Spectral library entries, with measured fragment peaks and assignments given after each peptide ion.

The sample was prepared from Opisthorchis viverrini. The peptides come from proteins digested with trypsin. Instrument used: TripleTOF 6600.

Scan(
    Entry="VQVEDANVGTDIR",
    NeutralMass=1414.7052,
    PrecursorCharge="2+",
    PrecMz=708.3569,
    x=[117.100, 175.117, 211.109, 228.134, 228.143, 288.200, 288.218, 327.203, 456.248, 477.229, 543.233, 553.266, 561.291, 573.239, 576.307, 594.801, 642.306, 660.389, 690.367, 774.387, 774.421, 798.912, 843.490, 845.446, 846.483, 960.438, 960.459, 960.507, 1089.480, 1089.525, 1089.582, 1188.511, 1188.538, 1188.565, 1188.598, 1188.632, 1298.634, 1299.662, 1397.675, 1415.704],
    rel_int=[118, 120, 266, 999, 324, 161, 118, 255, 90, 101, 94, 73, 353, 73, 94, 83, 94, 118, 165, 141, 259, 83, 100, 259, 118, 188, 407, 282, 235, 708, 94, 141, 283, 565, 941, 188, 118, 94, 195, 471],
    assignment=["", "y1", "b2-NH3", "b2", "", "y2", "", "b3", "b4", "", "", "b5-H2O", "y5", "", "", "y11++", "b6", "y6", "", "", "y7", "", "", "y8", "", "", "y9", "", "", "y10", "", "", "", "", "y11", "", "y12-H2O", "y12-NH3", "", "parent"]
)
Assignment confidence: near certain, 99%

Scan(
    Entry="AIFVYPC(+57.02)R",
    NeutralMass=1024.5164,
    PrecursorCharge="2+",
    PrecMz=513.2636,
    x=[120.080, 157.134, 185.120, 185.127, 219.150, 247.145, 261.163, 287.171, 332.193, 332.221, 431.276, 432.186, 432.191, 432.204, 595.241, 595.251, 595.258, 595.265, 595.271, 595.278, 595.304, 694.308, 694.316, 694.323, 694.331, 694.338, 694.346, 694.353, 694.360, 841.376, 841.384, 841.392, 841.401, 841.404, 841.409, 841.417, 841.425, 841.433, 841.441, 1025.506],
    rel_int=[595, 999, 232, 674, 537, 509, 184, 200, 664, 163, 187, 176, 281, 855, 752, 682, 717, 748, 710, 574, 177, 213, 328, 300, 576, 305, 311, 233, 202, 549, 997, 896, 881, 305, 567, 519, 402, 421, 205, 154],
    assignment=["immonium F", "a2", "", "b2", "", "", "", "", "b3", "", "b4", "", "", "y3", "", "", "", "y4", "", "", "", "", "", "", "y5", "", "", "", "", "", "", "", "", "y6", "", "", "", "", "", ""]
)
Assignment confidence: near certain, 99%

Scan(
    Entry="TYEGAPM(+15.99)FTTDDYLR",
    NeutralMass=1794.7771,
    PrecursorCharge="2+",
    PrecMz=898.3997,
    x=[136.075, 157.144, 217.096, 237.124, 247.119, 265.126, 293.113, 356.155, 394.160, 433.181, 451.199, 458.211, 477.185, 494.227, 506.254, 522.230, 566.285, 583.320, 584.300, 652.775, 666.330, 681.322, 782.370, 789.361, 833.439, 842.359, 1010.822, 1030.485, 1106.987, 1121.605, 1210.585, 1274.539, 1274.546, 1274.592, 1338.635, 1402.688, 1403.572, 1467.696],
    rel_int=[201, 100, 100, 201, 102, 192, 100, 100, 214, 100, 151, 120, 202, 164, 100, 351, 114, 114, 100, 100, 100, 100, 164, 114, 84, 84, 84, 352, 92, 301, 999, 352, 954, 502, 164, 216, 178, 100],
    assignment=["immonium Y", "", "", "a2", "", "b2", "", "", "b3", "b4-H2O", "b4", "", "", "a5", "", "b5", "y4", "", "", "", "", "y5", "y6", "", "", "", "", "y8", "", "", "y10-CH4SO", "", "", "y10", "y12-CH4SO", "", "", "y13-CH4SO"]
)
Assignment confidence: near certain, 99%

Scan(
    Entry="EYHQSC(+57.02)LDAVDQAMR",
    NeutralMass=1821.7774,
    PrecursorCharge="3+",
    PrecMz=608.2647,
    x=[120.076, 229.120, 306.190, 377.207, 389.163, 488.257, 499.285, 505.247, 508.198, 530.206, 552.724, 553.220, 558.216, 599.298, 620.253, 620.278, 620.298, 653.338, 662.336, 719.319, 719.330, 719.366, 741.293, 751.329, 787.273, 790.385, 805.305, 817.402, 827.361, 905.391, 905.422, 905.457, 1015.401, 1033.397, 1033.405, 1086.418, 1086.436, 1104.391, 1104.444, 1324.691],
    rel_int=[102, 135, 101, 139, 136, 198, 406, 347, 169, 130, 169, 237, 136, 212, 720, 999, 707, 280, 415, 237, 105, 609, 135, 101, 305, 704, 467, 135, 102, 169, 618, 135, 102, 508, 510, 332, 289, 169, 812, 484],
    assignment=["", "LD internal", "", "y3", "", "", "", "y4", "b8-H2O++", "", "b9++", "", "b4", "", "", "y5", "", "", "", "", "", "y6", "", "", "b6-H2O", "y7", "b6", "", "", "", "y8", "", "b8-H2O", "", "b8", "", "b9-H2O", "", "b9", ""]
)
Assignment confidence: near certain, 99%

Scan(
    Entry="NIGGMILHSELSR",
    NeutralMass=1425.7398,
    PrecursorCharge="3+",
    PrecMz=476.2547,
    x=[120.087, 143.142, 155.115, 173.121, 200.140, 216.095, 228.140, 228.170, 246.116, 258.173, 391.131, 401.288, 421.216, 431.233, 438.236, 459.265, 462.235, 464.540, 492.162, 571.806, 573.334, 591.298, 600.328, 606.223, 649.829, 657.366, 705.412, 728.371, 802.307, 841.468, 1194.566, 1199.611],
    rel_int=[345, 131, 131, 131, 540, 131, 327, 148, 132, 131, 131, 132, 196, 132, 131, 261, 132, 131, 131, 131, 345, 185, 850, 131, 131, 148, 131, 131, 131, 131, 109, 999],
    assignment=["", "", "", "", "a2", "", "b2", "", "", "", "", "", "y7++", "", "y12+++", "", "b9++", "", "", "y10++", "", "y5", "y11++", "", "", "", "", "y6", "", "y7", "", "y11"]
)
Assignment confidence: near certain, 99%